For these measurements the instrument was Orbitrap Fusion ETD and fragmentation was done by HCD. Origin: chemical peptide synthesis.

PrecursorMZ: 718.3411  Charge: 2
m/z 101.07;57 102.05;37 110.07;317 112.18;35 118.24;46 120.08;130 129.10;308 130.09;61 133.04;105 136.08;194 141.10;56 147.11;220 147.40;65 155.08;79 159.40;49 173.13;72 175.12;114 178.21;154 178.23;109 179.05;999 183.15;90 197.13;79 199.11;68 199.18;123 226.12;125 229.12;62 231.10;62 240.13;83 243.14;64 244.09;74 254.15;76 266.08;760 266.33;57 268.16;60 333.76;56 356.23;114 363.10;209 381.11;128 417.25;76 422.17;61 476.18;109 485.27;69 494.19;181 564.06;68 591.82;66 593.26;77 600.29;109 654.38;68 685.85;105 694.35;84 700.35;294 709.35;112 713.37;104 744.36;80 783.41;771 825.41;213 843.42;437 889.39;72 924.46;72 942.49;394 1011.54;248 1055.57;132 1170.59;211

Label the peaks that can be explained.
  179.05 y1 +C[Carbamidomethyl]
  266.08 y2 +S
  381.11 y3 +D
  494.19 y4 +L
  593.26 y5 +V
  243.14 b2 +NK
  356.23 b3 +I
  485.27 b4 +E
  600.29 b5 +D
  744.36 b7 +GS
  843.42 b8 +V
  942.49 b9 +V
  1055.57 b10 +L
  1170.59 b11 +D
  363.10 y3-H2O
  476.18 y4-H2O
  226.12 b2-NH3
  825.41 b8-H2O
  924.46 b9-H2O
  709.35 p-H2O^2+
  229.12 int(LD)
  102.05 Imm-E
  133.04 Imm-C(cam)

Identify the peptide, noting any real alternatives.
NKIEDGSVVLDSC[Carbamidomethyl] - 0.99

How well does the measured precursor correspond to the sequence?
The m/z calculates to 718.3403, so the error is +1.1 ppm.

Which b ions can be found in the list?
b2, b3, b4, b5, b7, b8, b9, b10 and b11.

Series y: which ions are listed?
y1, y2, y3, y4 and y5.